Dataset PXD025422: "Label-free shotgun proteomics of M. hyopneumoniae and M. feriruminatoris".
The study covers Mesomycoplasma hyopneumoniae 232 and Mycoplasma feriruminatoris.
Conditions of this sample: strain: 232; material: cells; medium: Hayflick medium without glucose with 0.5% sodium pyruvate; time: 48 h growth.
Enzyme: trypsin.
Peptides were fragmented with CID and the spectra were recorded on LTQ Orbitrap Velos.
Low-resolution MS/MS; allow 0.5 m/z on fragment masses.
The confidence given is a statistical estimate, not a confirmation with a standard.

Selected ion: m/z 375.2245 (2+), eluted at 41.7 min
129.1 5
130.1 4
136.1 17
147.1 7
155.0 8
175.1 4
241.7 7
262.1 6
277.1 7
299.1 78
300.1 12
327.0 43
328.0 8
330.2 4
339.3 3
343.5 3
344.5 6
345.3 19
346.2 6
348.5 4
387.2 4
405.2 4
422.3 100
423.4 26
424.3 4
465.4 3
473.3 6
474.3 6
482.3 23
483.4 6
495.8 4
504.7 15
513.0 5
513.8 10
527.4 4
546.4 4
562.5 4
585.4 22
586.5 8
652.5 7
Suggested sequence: PGLHGLR (0.98)
PTMs: none
Chemical formula: C33H56N12O8
Precursor error: +0.1 ppm
Intensity explained: 22%
Cleavages seen: 5 of 6
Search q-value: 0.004
From protein: Small ribosomal subunit protein uS4 (rpsD, Q5ZZW4)
Taxon: Mesomycoplasma hyopneumoniae
Order not shown by the fragments: G5-L6
Fragment matches: b2+ 155.0; y1+ 175.1; y6++ 327.0; y3+ 345.3; b4-H2O+ 387.2; b4+ 405.2; y4+ 482.3; y4+ isotope 483.4; y6+ 652.5